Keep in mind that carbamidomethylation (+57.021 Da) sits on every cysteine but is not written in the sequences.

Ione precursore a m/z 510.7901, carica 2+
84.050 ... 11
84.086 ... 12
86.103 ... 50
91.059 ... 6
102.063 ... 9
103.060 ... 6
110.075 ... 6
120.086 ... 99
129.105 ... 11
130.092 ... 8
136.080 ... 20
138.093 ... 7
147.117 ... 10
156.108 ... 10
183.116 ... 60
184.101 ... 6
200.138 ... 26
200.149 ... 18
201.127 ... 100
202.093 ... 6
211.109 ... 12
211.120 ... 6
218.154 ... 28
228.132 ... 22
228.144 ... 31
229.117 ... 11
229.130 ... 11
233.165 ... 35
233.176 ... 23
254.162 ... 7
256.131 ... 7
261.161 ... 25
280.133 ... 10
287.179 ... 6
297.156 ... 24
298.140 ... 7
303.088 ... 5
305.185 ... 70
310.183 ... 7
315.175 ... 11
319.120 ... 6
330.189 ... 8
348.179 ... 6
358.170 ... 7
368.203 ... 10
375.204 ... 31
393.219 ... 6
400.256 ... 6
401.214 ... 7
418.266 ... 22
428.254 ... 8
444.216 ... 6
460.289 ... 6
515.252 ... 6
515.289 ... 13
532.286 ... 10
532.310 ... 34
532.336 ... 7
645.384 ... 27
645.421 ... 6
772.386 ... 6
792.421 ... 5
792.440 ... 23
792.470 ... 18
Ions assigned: 201.127 is a2 | 305.185 is y3 | 532.310 is y5 | 375.204 is internal-FLN | 218.154 is y2 | 645.384 is y6 | 200.138 is y2-H2O | 418.266 is y4 | 792.470 is y7 | 515.289 is y5-NH3 | 211.109 is b2-H2O | 129.105 is y1-H2O | 229.117 is b2 | 147.117 is y1 | 428.254 is internal-LNIS | 130.092 is y1-NH3 | 358.170 is b3-H2O | 348.179 is a3 | 287.179 is y3-H2O | 400.256 is y4-H2O
Candidate sequences:
1. EVFLNISAK | high
Bond coverage: 7 of 8
Source protein: Probable short-chain type dehydrogenase/reductase VdlC (vdlC, Q9ZKW1)
Protein positions: 59-67
Taxon: Helicobacter pylori
Measured neutral mass: 1019.566 Da
Order not shown by the fragments: E1-V2

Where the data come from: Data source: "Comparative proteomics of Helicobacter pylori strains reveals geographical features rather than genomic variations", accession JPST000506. Enzyme: trypsin.